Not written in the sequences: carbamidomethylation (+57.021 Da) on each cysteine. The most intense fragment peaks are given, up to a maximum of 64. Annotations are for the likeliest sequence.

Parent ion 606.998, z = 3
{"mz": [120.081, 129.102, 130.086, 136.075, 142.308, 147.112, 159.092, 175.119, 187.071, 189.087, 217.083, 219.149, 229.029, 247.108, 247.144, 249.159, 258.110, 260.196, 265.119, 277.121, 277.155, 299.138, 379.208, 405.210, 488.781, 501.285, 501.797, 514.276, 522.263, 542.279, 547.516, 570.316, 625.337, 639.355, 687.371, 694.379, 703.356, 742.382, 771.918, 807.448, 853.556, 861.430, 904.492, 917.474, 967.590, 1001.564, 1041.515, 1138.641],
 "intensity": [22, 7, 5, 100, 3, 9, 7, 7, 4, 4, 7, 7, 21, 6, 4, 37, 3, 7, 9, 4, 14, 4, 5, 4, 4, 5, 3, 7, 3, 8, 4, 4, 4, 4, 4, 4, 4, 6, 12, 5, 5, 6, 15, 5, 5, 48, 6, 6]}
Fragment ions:
147.112 → y1 +K
260.196 → y2 +L
694.379 → y6
807.448 → y7 +I
1001.564 → y9 +PP
501.285 → y9²⁺
1138.641 → y10 +H
771.918 → y13²⁺ +YLQ
277.155 → b2 +LY
129.102 → y1-H2O
130.086 → y1-NH3
625.337 → y11-NH3²⁺
249.159 → a2
379.208 → int(LQH)
405.210 → int(YLQ)
120.081 → Imm-F
136.075 → Imm-Y
Plausible peptides:
#1 LYYLQHPPISFAELK (99%)
Modified residues: none
Share of listed intensity explained: 62%
Cleavages seen: 7 of 14
Protein: Active breakpoint cluster region-related protein (ABR, Q12979)
Neutral mass: 1817.972 Da
Termini: one end was not made by the enzyme

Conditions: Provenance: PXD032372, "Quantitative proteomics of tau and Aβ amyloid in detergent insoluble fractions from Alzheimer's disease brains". Taxonomy: Homo sapiens. The sample: material: frontal cortex; clinical group: Alzheimer's disease. Peptides were produced with trypsin as the protease. Fragmentation was carried out by HCD, with Orbitrap Eclipse as the instrument.